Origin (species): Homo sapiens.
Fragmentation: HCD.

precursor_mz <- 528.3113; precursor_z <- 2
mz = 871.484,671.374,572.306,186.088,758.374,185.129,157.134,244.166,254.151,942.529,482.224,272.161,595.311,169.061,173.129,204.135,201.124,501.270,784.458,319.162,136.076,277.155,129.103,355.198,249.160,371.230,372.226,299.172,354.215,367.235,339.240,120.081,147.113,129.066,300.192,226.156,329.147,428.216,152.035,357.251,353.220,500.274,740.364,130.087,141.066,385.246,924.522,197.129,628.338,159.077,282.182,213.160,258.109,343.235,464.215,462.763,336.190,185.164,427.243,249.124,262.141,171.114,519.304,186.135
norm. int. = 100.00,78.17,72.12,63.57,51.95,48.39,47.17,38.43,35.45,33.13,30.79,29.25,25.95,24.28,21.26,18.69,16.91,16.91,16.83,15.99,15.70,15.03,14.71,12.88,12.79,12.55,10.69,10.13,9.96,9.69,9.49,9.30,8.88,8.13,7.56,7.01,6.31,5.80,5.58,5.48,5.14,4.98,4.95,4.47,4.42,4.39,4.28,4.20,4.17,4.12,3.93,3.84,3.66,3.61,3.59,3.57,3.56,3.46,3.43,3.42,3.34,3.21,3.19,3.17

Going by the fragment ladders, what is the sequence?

Precursor m/z 528.3113 at 2+ works out to 1054.608 Da neutral mass.

Starting from water plus a proton (19.018), the y series reads from the C-terminus:
y1 147.113: +128.095 = K
y2 244.166: +97.053 = P
y3 372.226: +128.060 = Q
y4 501.270: +129.044 = E
y5 572.306: +71.036 = A
y6 671.374: +99.068 = V
y7 784.458: +113.084 = L/I
y8 871.484: +87.026 = S
y9 942.529: +71.045 = A
Last y ion to MH+: 113.09 = L/I

Beginning at a proton (1.007), read the b ions from the N-terminus:
b2 185.129: +184.122 = a mass that would fit A + L/I
b3 272.161: +87.032 = S
b4 385.246: +113.085 = L/I

The spectrum is assigned to IASLVAEQPK, calculated mass 1054.602 Da. Telling L from I takes more than these masses.

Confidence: secure
Annotation: y1-H2O = 129.103; y1-NH3 = 130.087; int AS-H2O = 141.066; y1 = 147.113; a2 = 157.134; int AS = 159.077; int VA = 171.114; int SL-CO = 173.129; b2 = 185.129; int LV-CO = 185.164; int SL = 201.124; int LV = 213.160; y2-H2O = 226.156; y2 = 244.166; b3-H2O = 254.151; int EQ = 258.109; b3 = 272.161; int SLV-H2O = 282.182; int SLV = 300.192; int AEQ = 329.147; y6++ = 336.190; y3-H2O = 354.215; y3-NH3 = 355.198; a4 = 357.251; b4-H2O = 367.235; int ASLV = 371.230; y3 = 372.226; b4 = 385.246; y8-H2O++ = 427.243; int VAEQ = 428.216; y9-H2O++ = 462.763; y4 = 501.270; precursor-H2O++ = 519.304; y5 = 572.306; y6 = 671.374; y7 = 784.458; y8 = 871.484; y9-H2O = 924.522; y9 = 942.529
Further peaks fit a co-eluting peptide: GQIYIYDGK/2 at m/z 528.77, with b2 = 186.088; y2 = 204.135; b3 = 299.172; y3 = 319.162; y4 = 482.224; y5 = 595.311; y6 = 758.374